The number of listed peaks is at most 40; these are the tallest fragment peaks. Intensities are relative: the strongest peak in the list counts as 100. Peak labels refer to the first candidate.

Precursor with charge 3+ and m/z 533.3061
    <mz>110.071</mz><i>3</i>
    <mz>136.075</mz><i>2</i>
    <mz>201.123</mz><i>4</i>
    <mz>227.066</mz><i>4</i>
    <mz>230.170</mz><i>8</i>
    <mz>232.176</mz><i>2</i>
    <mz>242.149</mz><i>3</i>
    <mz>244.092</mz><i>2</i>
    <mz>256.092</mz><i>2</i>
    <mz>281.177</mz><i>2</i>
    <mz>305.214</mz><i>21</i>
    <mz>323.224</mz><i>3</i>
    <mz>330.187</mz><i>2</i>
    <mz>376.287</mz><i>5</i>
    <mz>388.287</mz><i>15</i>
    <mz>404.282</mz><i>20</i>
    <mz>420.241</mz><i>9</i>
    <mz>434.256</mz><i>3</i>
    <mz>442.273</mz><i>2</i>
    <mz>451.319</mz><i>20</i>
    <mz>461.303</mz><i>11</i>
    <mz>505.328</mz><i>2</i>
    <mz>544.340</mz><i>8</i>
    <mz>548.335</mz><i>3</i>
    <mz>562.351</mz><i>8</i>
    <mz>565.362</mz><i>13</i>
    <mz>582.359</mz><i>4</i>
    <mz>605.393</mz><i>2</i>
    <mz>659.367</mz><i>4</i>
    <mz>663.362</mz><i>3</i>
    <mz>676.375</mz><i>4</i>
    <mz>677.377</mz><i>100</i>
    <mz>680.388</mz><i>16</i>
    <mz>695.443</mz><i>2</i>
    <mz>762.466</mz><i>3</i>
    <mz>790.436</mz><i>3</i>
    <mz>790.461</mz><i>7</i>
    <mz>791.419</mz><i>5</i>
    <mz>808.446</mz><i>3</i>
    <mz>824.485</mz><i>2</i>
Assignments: 242.15 int IQ; 244.09 int QD; 305.21 cleaved tag; 376.29 a1; 404.28 b1; 451.32 y1; 461.30 b2; 544.34 b3-H2O; 548.34 y2-NH3; 562.35 b3; 565.36 y2; 659.37 b4-H2O; 663.36 y3-NH3; 677.38 b4; 680.39 y3; 762.47 a5; 790.44 y4-H2O; 790.46 b5; 791.42 y4-NH3; 808.45 y4
Candidate: [TMTpro]-VGTDIQDNK[TMTpro] 99%
Modifications: a TMTpro tag on the N-terminus and a TMTpro tag on K9
Molecular formula: C56[13C]14H118N14[15N]4O23
Theoretical neutral mass: 1596.8968 Da
Explained intensity: 78%
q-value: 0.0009
Organism: Mus musculus
Observed mass: 1596.896 Da
Stretches of unproven order: none

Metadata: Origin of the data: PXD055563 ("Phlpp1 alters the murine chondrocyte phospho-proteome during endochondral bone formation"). The analysed material came from Mus musculus. Sample conditions: material: chondrocytes; extract: total protein (unenriched); fraction: 12. The protease used was trypsin. The measurements were made on Orbitrap Fusion Lumos.